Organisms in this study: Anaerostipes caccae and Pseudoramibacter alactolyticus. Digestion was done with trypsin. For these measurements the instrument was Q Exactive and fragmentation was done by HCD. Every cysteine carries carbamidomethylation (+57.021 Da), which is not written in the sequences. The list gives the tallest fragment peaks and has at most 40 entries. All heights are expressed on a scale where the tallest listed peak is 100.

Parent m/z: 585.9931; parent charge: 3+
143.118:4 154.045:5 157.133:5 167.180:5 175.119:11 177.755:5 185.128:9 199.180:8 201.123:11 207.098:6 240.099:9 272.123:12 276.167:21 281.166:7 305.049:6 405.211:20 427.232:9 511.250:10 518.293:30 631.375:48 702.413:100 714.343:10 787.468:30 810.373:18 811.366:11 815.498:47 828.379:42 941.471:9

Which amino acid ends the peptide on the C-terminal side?
Arginine (R).

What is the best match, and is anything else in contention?
QQGITGENLLALLETR
Confidence: very strong
Alternatives: -

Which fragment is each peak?
175.119 [y1], 276.167 [y2], 405.211 [y3], 518.293 [y4], 631.375 [y5], 702.413 [y6], 815.498 [y7], 427.232 [b4], 714.343 [b7], 828.379 [b8], 941.471 [b9], 240.099 [b2-17], 511.250 [b5-17], 810.373 [b8-18], 811.366 [b8-17], 157.133 [int LA-28], 185.128 [int LA]

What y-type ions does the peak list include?
y1, y2, y3, y4, y5, y6 and y7.

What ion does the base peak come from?
m/z 702.413, ion y6, the last 6 residues (ALLETR), charge 1+.